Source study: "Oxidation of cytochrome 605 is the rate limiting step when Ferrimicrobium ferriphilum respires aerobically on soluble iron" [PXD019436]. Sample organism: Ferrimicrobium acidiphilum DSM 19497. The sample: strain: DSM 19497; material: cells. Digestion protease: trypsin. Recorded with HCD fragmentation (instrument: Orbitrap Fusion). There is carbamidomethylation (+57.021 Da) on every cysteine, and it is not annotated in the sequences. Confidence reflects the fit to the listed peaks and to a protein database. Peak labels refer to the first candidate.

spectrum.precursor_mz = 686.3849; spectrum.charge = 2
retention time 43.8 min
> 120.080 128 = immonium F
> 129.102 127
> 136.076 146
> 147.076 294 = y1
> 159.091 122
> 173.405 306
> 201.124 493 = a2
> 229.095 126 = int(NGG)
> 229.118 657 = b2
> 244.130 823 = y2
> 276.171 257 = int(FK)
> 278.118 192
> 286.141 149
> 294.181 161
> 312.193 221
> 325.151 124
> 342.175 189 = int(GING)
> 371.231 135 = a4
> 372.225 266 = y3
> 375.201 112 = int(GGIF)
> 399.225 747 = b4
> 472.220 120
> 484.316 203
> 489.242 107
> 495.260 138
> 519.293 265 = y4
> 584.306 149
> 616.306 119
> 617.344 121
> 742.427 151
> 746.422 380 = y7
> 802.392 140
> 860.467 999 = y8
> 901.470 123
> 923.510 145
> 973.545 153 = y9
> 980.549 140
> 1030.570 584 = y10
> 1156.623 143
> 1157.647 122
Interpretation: DLLGINGGIFKPQ - very strong, 99%
Molecular formula: C63H102N16O18
Monoisotopic mass: 1370.7558 Da
Mass error: -0.4 ppm
Cleavages seen: 9 of 12
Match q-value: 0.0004
Protein match: Malate dehydrogenase (mdh, A0A0D8FV66)
Protein's organism: Ferrimicrobium acidiphilum
Neutral mass: 1370.755 Da
Cleavage: one end was not made by the enzyme